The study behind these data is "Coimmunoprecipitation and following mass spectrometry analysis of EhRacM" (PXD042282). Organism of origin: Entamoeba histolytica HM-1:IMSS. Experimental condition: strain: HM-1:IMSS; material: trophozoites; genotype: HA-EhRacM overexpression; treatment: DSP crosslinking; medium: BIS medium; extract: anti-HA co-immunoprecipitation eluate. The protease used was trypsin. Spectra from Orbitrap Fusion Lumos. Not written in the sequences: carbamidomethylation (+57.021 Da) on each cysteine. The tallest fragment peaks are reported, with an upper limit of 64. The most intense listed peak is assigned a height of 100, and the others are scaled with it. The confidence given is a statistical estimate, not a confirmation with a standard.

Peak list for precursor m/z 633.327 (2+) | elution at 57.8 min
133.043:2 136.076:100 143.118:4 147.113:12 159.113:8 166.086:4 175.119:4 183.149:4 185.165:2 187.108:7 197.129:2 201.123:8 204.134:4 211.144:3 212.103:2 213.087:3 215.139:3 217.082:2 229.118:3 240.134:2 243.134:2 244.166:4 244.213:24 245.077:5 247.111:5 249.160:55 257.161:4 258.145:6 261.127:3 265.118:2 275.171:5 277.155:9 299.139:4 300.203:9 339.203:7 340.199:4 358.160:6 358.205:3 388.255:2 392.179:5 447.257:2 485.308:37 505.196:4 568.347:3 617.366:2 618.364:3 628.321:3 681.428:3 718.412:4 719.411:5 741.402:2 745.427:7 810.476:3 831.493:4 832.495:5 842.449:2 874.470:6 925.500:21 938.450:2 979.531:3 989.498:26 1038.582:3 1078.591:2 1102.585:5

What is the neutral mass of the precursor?
The calculation (m/z − 1.00728) × 2 returns 1264.639 Da.

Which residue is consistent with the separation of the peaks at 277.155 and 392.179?
Observed difference: 115.024. Matching residue: asparagine (N) with deamidation. Residue mass: 115.027.

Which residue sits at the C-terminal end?
Lysine, i.e. K.

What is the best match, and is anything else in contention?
{"YLN(+0.98)ELM(+15.99)PLQK": "99%"}

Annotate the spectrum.
Y immonium 136.076
a2 249.160
y4 485.308
y8 989.498
y8-64 925.500
y1 147.113
b2 277.155
int. LN(+0.98)-28 201.123
int. PLQ 339.203
y6 745.427
y2-17 258.145
int. LN(+0.98)E 358.160
y7 874.470
y2 275.171
b3 392.179
int. N(+0.98)E 245.077
y9 1102.585
int. N(+0.98)ELM(+15.99) 505.196
y2-18 257.161
int. PL-28 183.149
int. LN(+0.98) 229.118
y5-64 568.347
y9-64 1038.582
int. PL 211.144
y7-64 810.476
y6-64 681.428
int. LM(+15.99) 261.127
int. EL-28 215.139
y3 388.255
int. N(+0.98)E-28 217.082
int. EL 243.134

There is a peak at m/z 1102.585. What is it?
The peak at m/z 1102.585 is the ion y9, which here means the last 9 residues (LNELMPLQK), charge 1+.